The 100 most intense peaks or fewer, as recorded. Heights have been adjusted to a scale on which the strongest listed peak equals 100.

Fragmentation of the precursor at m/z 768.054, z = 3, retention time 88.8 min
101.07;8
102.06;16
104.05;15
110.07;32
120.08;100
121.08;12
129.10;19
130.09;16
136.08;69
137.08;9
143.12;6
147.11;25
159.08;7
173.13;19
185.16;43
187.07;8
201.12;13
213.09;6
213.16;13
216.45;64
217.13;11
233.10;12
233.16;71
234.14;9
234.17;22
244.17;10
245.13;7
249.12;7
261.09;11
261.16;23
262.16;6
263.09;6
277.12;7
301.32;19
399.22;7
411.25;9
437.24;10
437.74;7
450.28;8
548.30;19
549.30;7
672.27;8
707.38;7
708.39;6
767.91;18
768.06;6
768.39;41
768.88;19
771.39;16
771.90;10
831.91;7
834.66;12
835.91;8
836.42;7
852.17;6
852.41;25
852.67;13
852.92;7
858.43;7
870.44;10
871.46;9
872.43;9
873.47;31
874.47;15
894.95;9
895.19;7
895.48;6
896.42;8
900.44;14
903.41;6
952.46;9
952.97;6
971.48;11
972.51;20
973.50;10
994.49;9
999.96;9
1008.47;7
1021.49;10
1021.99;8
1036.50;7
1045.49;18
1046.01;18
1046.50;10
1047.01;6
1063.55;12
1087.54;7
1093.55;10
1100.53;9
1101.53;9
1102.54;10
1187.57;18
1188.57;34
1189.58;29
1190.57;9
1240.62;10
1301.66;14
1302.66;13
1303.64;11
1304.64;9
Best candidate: IVGELEQMVSEDVPLDHRVH (90%)
Modified residues: none; Elemental formula: C99H160N28O33S; Bond coverage: 7 of 19; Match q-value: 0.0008; From protein: Vigilin (Hdlbp, Q8VDJ3); Position in protein: 1120-1139; Neutral mass: 2301.140 Da; Cleavage: one end was not made by the enzyme; Order not fixed by the main ion series: I1-V2, G3-E4, L5-M8, S10-V13, P14-D16, R18-H20
Identified fragments: a2+ at 185.16, imm(H) at 110.07, y7+ at 873.47, y4+ at 548.30, y18++ at 1045.49, imm(E) at 102.06, y7+ isotope at 874.47, imm(M) at 104.05, b8+ at 900.44, b2+ at 213.16, y11+ at 1303.64, y7++ at 437.24, y16++ at 952.46, y3+ at 411.25, y11+ isotope at 1304.64, imm(Q) at 101.07, y4+ isotope at 549.30, y7++ isotope at 437.74, y17-NH3++ at 1008.47, b4+ at 399.22, y18-H2O++ at 1036.50, y16++ isotope at 952.97

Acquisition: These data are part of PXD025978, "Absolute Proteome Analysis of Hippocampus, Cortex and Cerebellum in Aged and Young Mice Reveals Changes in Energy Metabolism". Origin (species): Mus musculus. Digestion: trypsin. The instrument in this experiment was Q Exactive HF; ions were fragmented by HCD.